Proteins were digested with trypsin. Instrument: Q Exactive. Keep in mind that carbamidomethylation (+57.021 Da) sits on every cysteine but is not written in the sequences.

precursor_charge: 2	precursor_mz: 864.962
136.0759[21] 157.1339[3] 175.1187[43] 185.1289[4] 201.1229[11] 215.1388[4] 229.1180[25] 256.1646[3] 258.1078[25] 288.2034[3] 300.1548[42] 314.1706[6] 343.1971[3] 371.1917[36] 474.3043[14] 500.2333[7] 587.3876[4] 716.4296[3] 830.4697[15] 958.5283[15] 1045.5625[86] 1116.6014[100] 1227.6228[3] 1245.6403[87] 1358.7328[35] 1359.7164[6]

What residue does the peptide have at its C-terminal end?
Arginine, R.

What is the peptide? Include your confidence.
LDAALEASQNELSVIR (99%)

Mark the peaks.
175.1187: y1, 288.2034: y2, 474.3043: y4, 587.3876: y5, 716.4296: y6, 830.4697: y7, 958.5283: y8, 1045.5625: y9, 1116.6014: y10, 1245.6403: y11, 1358.7328: y12, 229.1180: b2, 300.1548: b3, 371.1917: b4, 1227.6228: y11-18, 201.1229: a2, 343.1971: a4, 157.1339: internal AL-28, 185.1289: internal AL, 256.1646: internal AAL, 258.1078: internal DAA, 314.1706: internal ALE

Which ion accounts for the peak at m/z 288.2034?
That's y2 at m/z 288.2034, in other words the last 2 residues (IR), charge 1+.